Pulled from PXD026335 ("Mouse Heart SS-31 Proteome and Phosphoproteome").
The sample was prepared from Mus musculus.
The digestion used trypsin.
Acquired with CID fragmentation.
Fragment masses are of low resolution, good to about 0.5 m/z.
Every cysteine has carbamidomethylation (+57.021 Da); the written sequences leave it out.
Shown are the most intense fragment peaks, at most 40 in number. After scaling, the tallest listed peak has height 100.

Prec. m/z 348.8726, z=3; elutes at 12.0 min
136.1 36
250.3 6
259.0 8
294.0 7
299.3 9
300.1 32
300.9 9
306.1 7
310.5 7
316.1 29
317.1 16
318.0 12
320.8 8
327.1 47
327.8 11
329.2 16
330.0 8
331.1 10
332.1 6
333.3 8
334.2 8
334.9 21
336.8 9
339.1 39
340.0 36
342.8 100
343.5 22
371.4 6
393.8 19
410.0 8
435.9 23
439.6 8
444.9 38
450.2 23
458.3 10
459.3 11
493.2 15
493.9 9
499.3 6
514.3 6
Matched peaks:
* 331.1 = y2
* 459.3 = y4
* 259.0 = y5(2+)
* 444.9 = y9(2+)
* 458.3 = b4
* 329.2 = b7(2+)
* 499.3 = y5-17
* 327.1 = b3-18
* 435.9 = b9(2+) or y9-18(2+)
* 342.8 = precursor-18(3+)
Leading candidate: RTSLAGAGRR (confident, 99%)
Elemental formula: C41H77N19O13 | Mass error: +1.1 ppm | Backbone bonds with an ion: 6 of 9 | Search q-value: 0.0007 | Protein: Myosin-binding protein C, cardiac-type (Mybpc3, O70468)